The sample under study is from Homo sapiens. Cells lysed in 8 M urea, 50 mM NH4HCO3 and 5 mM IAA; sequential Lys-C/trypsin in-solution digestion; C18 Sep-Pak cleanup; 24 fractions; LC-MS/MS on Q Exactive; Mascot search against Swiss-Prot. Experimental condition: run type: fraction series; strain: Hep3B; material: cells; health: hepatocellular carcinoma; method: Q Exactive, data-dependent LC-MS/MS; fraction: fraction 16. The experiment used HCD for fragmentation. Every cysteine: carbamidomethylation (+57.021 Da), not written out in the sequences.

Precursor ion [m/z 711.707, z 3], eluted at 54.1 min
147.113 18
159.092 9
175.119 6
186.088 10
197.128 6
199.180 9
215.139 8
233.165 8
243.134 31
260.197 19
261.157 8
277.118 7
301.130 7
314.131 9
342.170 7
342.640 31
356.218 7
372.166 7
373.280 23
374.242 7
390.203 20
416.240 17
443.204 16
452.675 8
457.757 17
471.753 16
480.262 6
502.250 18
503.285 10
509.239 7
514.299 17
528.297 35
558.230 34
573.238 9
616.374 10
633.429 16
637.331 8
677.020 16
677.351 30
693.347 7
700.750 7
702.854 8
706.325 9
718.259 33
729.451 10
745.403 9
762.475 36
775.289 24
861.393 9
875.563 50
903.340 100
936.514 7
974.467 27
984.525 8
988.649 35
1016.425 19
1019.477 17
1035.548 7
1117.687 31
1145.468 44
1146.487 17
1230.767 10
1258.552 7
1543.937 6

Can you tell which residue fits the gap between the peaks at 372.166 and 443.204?
gap=71.038; residue=alanine (A); residue mass=71.037

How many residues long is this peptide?
Its length is 18 residues.

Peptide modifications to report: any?
No reportable modification.

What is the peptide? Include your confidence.
HYAADCGQLEILEFLLLK (almost certain, 99%)

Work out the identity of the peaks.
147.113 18 y1
159.092 9 ?
175.119 6 ?
186.088 10 internal GQ
197.128 6 ?
199.180 9 ?
215.139 8 internal LE-CO
233.165 8 ?
243.134 31 internal LE
260.197 19 y2
261.157 8 ?
277.118 7 internal EF
301.130 7 b2
314.131 9 ?
342.170 7 ?
342.640 31 ?
356.218 7 internal LEI
372.166 7 b3
373.280 23 y3
374.242 7 internal FLL
390.203 20 internal LEF
416.240 17 ?
443.204 16 b4
452.675 8 ?
457.757 17 ?
471.753 16 ?
480.262 6 ?
502.250 18 ?
503.285 10 internal ILEF
509.239 7 ?
514.299 17 ?
528.297 35 ?
558.230 34 b5
573.238 9 b10²⁺
616.374 10 ?
633.429 16 y5
637.331 8 ?
677.020 16 ?
677.351 30 ?
693.347 7 ?
700.750 7 ?
702.854 8 ?
706.325 9 ?
718.259 33 b6
729.451 10 ?
745.403 9 ?
762.475 36 y6
775.289 24 b7
861.393 9 ?
875.563 50 y7
903.340 100 b8
936.514 7 ?
974.467 27 ?
984.525 8 ?
988.649 35 y8
1016.425 19 b9
1019.477 17 ?
1035.548 7 ?
1117.687 31 y9
1145.468 44 b10
1146.487 17 ?
1230.767 10 y10
1258.552 7 b11
1543.937 6 ?

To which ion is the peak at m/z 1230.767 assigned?
The annotation at m/z 1230.767 is y10, which stands for the last 10 residues (LEILEFLLLK), charge 1+.

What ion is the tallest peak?
The signal at m/z 903.340 is annotated b8: the first 8 residues (HYAADCGQ), charge 1+.